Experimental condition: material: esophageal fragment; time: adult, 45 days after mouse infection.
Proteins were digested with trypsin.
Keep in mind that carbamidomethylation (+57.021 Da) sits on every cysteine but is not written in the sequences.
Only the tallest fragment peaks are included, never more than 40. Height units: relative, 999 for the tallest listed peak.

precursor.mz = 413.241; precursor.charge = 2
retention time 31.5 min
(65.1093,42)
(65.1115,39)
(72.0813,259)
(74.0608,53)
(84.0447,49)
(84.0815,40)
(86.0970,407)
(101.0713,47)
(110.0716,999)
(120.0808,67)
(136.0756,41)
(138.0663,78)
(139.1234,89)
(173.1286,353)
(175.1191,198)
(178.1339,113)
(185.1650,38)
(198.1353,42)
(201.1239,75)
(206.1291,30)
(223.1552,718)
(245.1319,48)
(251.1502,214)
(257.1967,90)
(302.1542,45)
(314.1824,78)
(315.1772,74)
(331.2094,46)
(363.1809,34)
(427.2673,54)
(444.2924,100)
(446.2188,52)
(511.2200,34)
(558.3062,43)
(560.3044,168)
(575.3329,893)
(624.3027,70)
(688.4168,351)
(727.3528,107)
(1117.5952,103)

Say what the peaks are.
72.0813: Imm-V, 86.0970: Imm-L/I, 110.0716: Imm-H, 175.1191: y1, 223.1552: a2, 245.1319: int(IM), 251.1502: b2, 302.1542: int(MLG), 314.1824: y3-NH3, 331.2094: y3, 427.2673: y4-NH3, 444.2924: y4, 558.3062: y5-NH3, 575.3329: y5, 688.4168: y6

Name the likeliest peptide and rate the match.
{"HIMLGVR": "99%"}

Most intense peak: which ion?
m/z 110.0716 = Imm-H; the immonium ion of histidine.